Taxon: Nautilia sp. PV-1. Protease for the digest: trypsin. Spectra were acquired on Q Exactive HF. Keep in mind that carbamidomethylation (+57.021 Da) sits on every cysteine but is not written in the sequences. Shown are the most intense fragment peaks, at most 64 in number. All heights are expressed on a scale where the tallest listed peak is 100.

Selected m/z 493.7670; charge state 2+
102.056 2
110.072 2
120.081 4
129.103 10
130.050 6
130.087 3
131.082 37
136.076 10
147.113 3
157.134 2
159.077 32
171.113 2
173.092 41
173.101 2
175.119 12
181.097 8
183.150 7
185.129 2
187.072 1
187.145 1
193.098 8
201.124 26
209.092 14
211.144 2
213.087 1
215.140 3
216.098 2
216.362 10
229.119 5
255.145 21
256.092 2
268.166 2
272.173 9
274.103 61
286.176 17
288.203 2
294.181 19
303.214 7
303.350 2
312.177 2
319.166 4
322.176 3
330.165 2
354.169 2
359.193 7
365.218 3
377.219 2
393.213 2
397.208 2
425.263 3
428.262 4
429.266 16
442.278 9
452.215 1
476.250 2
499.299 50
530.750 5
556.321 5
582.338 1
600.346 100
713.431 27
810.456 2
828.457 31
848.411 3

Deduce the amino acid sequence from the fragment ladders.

Precursor neutral mass is 985.519 Da (m/z 493.7670, charge state 2+).

Stepping through the y ions from the C-terminus, beginning from water plus a proton (19.018):
y1 175.119: +156.101 = R
y2 272.173: +97.054 = P
y4 442.278: +170.105 = a gap consistent with A + V, or G + L/I
y5 499.299: +57.021 = G
y6 600.346: +101.047 = T
y7 713.431: +113.085 = L/I
y8 828.457: +115.026 = D
Last y ion to whole peptide (MH+): 158.07 = a gap consistent with A + S, or G + T

Stepping through the b ions from the N-terminus, beginning from a proton (1.007):
b2 159.077: +158.070 = a gap consistent with A + S, or G + T
b3 274.103: +115.026 = D

These steps get as far as <158.070>DLTG<170.105>PR, leaving the gaps open. Leu and Ile weigh the same, so both are written L.

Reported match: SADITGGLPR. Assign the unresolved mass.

Gap 158.070 -> SA (158.069)
Gap 170.105 -> GL (170.106)
Calculated mass 985.519 Da; observed 985.519 Da.

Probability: 99%
Assigned peaks: 600.346 y6, 274.103 b3, 499.299 y5, 131.082 a2, 159.077 b2, 828.457 y8, 713.431 y7, 201.124 int DI-28, 255.145 y2-17, 175.119 y1, 272.173 y2, 442.278 y4, 183.150 int LP-28, 229.119 int DI, 215.140 int IT, 330.165 int DIT, 268.166 int GLP, 211.144 int LP, 256.092 b3-18, 216.098 int TGG, 171.113 int GL, 187.145 int IT-28, 187.072 int AD, 582.338 y6-18